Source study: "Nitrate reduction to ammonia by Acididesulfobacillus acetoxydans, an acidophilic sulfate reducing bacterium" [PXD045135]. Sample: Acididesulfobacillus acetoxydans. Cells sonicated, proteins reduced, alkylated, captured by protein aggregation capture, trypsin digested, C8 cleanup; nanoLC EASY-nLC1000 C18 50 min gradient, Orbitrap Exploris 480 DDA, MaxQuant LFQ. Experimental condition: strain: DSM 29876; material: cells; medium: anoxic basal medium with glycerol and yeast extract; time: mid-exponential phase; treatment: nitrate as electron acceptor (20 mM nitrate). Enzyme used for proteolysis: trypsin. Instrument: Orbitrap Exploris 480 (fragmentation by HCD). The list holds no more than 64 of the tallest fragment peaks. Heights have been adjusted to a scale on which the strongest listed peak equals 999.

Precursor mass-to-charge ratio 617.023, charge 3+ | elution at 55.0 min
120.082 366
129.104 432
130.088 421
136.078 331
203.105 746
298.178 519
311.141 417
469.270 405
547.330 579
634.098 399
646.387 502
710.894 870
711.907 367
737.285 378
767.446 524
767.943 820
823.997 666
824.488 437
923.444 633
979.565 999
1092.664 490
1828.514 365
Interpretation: TTLLEQALGYLTKELR
Reliability: probable
Modifications: none | Formula: C83H141N21O26 | Calculated monoisotopic mass: 1848.0357 Da | Bonds covered: 6 of 15 | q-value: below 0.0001 | Protein match: Hydrogenase accessory protein HypB (DEACI_1592, A0A8S0XXC8) | Organism: Acididesulfobacillus acetoxydans
Identified fragments: 646.387 (y_5+), 979.565 (y_8+), 1092.664 (y_9+), 710.894 (y_12++), 767.446 (y_13++), 823.997 (y_14++), 203.105 (b_2+), 298.178 (b_3-H2O+), 136.078 (imm. Y), 767.943 (y_13++ iso1)